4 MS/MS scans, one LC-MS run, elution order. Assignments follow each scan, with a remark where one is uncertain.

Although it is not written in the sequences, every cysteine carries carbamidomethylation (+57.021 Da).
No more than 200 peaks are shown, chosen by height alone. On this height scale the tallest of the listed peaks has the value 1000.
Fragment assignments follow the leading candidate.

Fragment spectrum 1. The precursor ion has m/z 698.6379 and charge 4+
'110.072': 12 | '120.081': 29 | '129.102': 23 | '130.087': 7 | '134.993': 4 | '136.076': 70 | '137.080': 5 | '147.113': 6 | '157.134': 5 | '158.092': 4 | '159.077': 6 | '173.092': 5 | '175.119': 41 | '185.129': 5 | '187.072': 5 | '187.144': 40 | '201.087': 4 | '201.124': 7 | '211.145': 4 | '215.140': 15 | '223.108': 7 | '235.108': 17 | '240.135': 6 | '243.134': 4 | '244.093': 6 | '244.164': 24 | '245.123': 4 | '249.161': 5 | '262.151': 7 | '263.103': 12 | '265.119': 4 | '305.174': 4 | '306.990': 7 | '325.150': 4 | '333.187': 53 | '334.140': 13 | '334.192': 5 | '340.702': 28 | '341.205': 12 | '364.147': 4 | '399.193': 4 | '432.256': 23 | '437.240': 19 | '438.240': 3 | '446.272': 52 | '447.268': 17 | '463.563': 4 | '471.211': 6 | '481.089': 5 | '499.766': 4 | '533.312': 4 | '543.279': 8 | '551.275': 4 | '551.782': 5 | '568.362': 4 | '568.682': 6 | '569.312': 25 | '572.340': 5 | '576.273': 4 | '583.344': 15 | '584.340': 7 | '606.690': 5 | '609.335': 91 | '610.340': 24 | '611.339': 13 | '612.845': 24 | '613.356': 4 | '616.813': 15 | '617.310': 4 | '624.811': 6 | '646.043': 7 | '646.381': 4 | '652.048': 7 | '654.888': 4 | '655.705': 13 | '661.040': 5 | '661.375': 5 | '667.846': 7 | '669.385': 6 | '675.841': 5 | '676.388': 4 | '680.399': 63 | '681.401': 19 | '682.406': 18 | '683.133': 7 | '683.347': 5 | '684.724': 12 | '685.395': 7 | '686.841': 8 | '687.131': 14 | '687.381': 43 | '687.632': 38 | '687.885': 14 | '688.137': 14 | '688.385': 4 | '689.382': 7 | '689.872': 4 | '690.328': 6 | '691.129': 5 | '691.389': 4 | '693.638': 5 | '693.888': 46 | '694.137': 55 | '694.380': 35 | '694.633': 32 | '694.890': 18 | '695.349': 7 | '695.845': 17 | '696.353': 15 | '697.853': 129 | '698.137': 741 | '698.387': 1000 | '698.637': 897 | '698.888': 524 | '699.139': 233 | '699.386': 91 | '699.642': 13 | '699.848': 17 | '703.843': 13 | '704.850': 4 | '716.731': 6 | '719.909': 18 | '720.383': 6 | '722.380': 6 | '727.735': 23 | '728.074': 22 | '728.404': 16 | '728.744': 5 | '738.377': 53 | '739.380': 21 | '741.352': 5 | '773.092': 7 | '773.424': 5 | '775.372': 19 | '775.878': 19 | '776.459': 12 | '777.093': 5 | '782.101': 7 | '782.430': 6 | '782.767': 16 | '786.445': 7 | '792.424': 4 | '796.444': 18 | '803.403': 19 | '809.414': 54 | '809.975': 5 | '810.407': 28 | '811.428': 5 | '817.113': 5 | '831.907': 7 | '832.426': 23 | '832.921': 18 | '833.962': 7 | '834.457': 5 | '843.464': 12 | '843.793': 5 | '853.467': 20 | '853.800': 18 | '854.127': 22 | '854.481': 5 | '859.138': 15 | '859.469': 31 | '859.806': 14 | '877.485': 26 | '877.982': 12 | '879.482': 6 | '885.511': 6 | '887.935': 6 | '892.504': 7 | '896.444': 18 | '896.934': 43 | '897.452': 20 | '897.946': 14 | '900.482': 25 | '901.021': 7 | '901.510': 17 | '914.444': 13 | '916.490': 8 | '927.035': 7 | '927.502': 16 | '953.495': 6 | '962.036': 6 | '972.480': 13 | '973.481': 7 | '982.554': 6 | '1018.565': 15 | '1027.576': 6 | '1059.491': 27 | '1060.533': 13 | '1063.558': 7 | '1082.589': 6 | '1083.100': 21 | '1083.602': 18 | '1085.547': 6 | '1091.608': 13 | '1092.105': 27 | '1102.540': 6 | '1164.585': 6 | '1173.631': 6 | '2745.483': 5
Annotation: 175.12 y1, 262.15 y2, 333.19 y3, 446.27 y4, 609.34 y5, 305.17 y5^2, 738.38 y6, 809.41 y7, 972.48 y8, 1027.58 b17^2, 685.40 b17^3, 1092.11 b18^2, 1173.63 b19^2, 158.09 y1-NH3, 245.12 y2-NH3, 240.14 b2-H2O, 583.34 b5-NH3, 1018.57 b17-H2O^2, 1083.10 b18-H2O^2, 694.14 parent-H2O^4, 694.38 parent-NH3^4, 698.64 parent^4, 364.15 int YAE, 136.08 imm(Y), 137.08 imm(Y) isotope, 334.19 y3 isotope, 610.34 y5 isotope, 611.34 y5 2nd isotope, 694.63 parent-NH3^4 isotope, 694.89 parent-NH3^4 2nd isotope, 698.89 parent^4 isotope, 699.14 parent^4 2nd isotope, 699.39 parent^4 3rd isotope, 739.38 y6 isotope, 973.48 y8 isotope, 1083.60 b18-H2O^2 isotope
Candidate sequences:
- [Carbamyl]-TIKLTRYRSEKVTISYAEYIASR (90%)
PTMs: carbamylation on the N-terminus
Matched intensity: 40%

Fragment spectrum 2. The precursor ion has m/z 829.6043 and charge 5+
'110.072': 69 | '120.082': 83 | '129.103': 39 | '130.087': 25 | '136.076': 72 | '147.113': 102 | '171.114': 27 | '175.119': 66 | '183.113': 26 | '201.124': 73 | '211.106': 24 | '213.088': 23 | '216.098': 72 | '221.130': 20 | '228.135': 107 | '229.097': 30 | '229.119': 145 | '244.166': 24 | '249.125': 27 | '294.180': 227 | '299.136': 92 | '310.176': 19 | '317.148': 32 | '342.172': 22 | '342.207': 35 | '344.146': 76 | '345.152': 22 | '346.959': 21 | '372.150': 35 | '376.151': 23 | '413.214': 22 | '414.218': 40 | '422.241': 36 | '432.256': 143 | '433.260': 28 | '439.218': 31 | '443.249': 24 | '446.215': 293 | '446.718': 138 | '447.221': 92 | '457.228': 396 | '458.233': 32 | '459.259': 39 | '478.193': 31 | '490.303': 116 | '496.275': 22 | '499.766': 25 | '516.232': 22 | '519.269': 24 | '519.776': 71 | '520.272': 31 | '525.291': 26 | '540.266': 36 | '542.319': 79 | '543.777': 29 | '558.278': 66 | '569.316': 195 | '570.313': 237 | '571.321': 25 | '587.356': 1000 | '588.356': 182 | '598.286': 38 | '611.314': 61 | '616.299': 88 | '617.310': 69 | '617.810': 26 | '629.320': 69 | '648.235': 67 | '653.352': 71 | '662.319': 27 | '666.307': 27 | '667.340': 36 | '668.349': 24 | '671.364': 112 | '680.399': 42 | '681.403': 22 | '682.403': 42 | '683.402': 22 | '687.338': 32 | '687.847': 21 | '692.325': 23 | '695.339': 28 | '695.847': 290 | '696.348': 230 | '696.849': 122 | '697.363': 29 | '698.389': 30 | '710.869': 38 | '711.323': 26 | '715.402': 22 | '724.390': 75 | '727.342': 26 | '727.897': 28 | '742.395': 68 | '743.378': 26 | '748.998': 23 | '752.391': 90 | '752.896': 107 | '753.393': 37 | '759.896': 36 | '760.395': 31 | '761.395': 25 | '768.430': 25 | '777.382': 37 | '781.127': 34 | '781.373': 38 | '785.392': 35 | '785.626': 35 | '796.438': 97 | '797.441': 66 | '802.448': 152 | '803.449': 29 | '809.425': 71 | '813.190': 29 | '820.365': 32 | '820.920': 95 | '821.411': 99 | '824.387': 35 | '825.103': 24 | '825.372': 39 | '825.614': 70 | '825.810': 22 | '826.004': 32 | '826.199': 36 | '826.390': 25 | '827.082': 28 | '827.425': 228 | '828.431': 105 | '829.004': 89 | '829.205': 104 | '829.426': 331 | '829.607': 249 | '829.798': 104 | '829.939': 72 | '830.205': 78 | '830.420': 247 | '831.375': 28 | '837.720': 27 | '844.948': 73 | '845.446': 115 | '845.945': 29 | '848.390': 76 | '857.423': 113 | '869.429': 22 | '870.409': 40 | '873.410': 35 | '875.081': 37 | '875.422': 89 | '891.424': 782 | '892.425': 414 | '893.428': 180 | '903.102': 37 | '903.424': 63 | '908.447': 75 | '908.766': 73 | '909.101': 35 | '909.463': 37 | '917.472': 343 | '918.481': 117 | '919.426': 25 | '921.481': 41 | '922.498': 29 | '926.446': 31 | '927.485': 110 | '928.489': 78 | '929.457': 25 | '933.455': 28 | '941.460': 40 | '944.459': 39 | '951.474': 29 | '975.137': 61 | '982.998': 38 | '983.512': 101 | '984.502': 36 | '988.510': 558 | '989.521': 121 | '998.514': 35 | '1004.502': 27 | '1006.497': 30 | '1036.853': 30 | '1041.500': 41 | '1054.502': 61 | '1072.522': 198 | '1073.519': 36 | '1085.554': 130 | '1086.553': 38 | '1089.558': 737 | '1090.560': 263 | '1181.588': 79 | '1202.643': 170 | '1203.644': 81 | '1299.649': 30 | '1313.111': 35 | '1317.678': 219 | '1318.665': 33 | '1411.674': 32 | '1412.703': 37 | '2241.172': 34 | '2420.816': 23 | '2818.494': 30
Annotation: 147.11 y1, 244.17 y2, 459.26 y4, 587.36 y5, 294.18 y5^2, 129.10 y1-H2O, 130.09 y1-NH3, 221.13 y4-H2O^2, 570.31 y5-NH3, 558.28 b4-H2O, 831.38 b6-H2O, 825.81 parent-H2O^5, 826.00 parent-NH3^5, 120.08 imm(F), 136.08 imm(Y), 571.32 y5-NH3 isotope, 588.36 y5 isotope, 826.20 parent-NH3^5 isotope
Candidate sequences:
- [Carbamyl]-QYIQCLYAFECKIERGEDPPPDIFAAADSKKSQPK selected as M+1 (60%)

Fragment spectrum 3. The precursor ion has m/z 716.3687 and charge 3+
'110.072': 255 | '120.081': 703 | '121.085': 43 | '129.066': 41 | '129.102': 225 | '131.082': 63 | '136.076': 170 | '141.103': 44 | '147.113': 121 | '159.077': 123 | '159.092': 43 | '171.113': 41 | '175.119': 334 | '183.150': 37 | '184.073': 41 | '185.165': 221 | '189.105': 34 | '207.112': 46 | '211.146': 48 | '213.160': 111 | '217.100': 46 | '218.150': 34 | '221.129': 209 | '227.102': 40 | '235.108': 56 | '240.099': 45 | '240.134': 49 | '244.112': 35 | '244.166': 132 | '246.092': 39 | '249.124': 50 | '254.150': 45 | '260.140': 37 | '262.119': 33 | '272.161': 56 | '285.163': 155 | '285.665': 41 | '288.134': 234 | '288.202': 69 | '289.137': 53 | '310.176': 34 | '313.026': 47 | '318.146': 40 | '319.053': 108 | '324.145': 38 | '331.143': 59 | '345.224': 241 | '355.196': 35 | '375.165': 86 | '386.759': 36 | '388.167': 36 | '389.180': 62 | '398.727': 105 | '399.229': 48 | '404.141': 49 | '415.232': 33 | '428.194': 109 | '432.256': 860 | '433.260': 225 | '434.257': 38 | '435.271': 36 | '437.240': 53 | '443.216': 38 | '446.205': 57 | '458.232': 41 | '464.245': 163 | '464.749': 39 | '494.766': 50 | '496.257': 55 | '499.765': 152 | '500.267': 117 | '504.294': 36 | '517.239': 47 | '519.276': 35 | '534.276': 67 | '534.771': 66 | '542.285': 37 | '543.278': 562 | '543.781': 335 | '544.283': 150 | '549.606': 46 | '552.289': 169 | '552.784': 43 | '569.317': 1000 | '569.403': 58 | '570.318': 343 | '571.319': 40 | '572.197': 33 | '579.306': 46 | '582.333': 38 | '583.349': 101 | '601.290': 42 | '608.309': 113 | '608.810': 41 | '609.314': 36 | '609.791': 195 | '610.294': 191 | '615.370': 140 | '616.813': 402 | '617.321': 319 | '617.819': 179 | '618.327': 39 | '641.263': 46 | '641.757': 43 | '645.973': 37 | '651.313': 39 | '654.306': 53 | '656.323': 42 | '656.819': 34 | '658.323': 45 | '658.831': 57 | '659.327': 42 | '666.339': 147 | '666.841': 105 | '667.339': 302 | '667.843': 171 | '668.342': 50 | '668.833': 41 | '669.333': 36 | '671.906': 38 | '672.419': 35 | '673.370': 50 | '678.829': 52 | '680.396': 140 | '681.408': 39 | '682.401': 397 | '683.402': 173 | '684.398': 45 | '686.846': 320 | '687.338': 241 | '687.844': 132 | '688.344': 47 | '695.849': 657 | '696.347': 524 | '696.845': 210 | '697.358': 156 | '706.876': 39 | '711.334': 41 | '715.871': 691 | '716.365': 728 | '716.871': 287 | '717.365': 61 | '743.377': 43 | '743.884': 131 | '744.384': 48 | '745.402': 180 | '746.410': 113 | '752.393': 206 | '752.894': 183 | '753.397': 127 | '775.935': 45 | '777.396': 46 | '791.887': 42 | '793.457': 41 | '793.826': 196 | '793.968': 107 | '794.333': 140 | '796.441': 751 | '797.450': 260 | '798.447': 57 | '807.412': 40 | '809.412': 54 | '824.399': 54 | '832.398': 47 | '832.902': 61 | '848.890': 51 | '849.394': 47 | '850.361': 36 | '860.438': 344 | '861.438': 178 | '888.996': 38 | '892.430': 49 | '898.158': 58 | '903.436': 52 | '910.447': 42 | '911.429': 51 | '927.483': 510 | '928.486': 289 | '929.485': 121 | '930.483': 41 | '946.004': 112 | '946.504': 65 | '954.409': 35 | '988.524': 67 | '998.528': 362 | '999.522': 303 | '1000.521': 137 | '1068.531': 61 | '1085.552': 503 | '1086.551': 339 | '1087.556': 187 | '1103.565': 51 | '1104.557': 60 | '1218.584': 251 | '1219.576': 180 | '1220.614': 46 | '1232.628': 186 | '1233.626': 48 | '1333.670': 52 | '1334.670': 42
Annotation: 175.12 y1, 288.20 y2, 345.22 y3, 432.26 y4, 569.32 y5, 285.16 y5^2, 682.40 y6, 796.44 y7, 398.73 y7^2, 927.48 y8, 464.25 y8^2, 998.53 y9, 499.77 y9^2, 1085.55 y10, 543.28 y10^2, 1232.63 y11, 616.81 y11^2, 1333.67 y12, 667.34 y12^2, 695.85 y13^2, 752.39 y14^2, 832.40 y15^2, 1220.61 b11, 415.23 y4-NH3, 552.29 y5-NH3, 910.45 y8-NH3, 1068.53 y10-NH3, 534.28 y10-H2O^2, 534.77 y10-NH3^2, 608.31 y11-NH3^2, 658.83 y12-NH3^2, 686.85 y13-H2O^2, 687.34 y13-NH3^2, 743.38 y14-H2O^2, 743.88 y14-NH3^2, 254.15 b2-NH3, 716.37 parent^3, 131.08 int GT-CO, 159.08 int GT, 171.11 int IG, 207.11 int FS-CO, 221.13 int TF-CO, 235.11 int FS, 246.09 int MN, 249.12 int TF, 272.16 int IGT, 331.14 int GCI, 388.17 int GCIG, 110.07 imm(H), 120.08 imm(F), 121.09 imm(F) isotope, 285.67 y5^2 isotope, 399.23 y7^2 isotope, 433.26 y4 isotope, 464.75 y8^2 isotope, 500.27 y9^2 isotope, 543.78 y10^2 isotope, 544.28 y10^2 2nd isotope, 570.32 y5 isotope, 571.32 y5 2nd isotope, 608.81 y11-NH3^2 isotope, 609.31 y11-NH3^2 2nd isotope, 659.33 y12-NH3^2 isotope, 667.84 y12^2 isotope, 668.34 y12^2 2nd isotope, 683.40 y6 isotope, 687.84 y13-NH3^2 isotope, 688.34 y13-NH3^2 2nd isotope, 696.35 y13^2 isotope, 696.85 y13^2 2nd isotope, 744.38 y14-NH3^2 isotope, 752.89 y14^2 isotope, 753.40 y14^2 2nd isotope, 797.45 y7 isotope, 798.45 y7 2nd isotope, 832.90 y15^2 isotope, 928.49 y8 isotope, 929.49 y8 2nd isotope, 930.48 y8 3rd isotope, 1086.55 y10 isotope, 1087.56 y10 2nd isotope, 1233.63 y11 isotope, 1334.67 y12 isotope
Candidate sequences:
- R[Deamidated]LRGCIGTFSAMNLHSGLR (95%)
PTMs: citrullination on R1
Matched intensity: 62%

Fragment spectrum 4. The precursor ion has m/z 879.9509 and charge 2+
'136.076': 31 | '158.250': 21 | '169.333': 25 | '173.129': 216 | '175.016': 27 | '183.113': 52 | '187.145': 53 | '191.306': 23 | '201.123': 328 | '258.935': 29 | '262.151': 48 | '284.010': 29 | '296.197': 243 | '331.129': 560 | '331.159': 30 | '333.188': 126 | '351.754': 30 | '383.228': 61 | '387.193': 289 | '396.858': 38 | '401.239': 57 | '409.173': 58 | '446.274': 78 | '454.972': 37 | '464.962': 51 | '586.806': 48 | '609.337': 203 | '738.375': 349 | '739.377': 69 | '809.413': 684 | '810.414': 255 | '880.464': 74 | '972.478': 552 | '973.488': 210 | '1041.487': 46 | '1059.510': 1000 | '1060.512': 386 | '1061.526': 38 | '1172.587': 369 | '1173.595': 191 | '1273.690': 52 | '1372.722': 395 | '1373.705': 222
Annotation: 262.15 y2, 333.19 y3, 446.27 y4, 609.34 y5, 738.38 y6, 809.41 y7, 972.48 y8, 1059.51 y9, 1172.59 y10, 586.81 y10^2, 1372.72 y12, 387.19 b3, 1041.49 y9-H2O, 173.13 int VT-CO, 183.11 int VT-H2O, 201.12 int VT, 401.24 int VTIS, 136.08 imm(Y), 739.38 y6 isotope, 810.41 y7 isotope, 973.49 y8 isotope, 1060.51 y9 isotope, 1173.60 y10 isotope
Candidate sequences:
- [Acetyl]-SEKVTISYAEYIASR (95%)
PTMs: acetylation on the N-terminus
Matched intensity: 78%

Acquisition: Sample organism: Homo sapiens. The protein sample was treated with trypsin for digestion. Precursor fragmentation: HCD.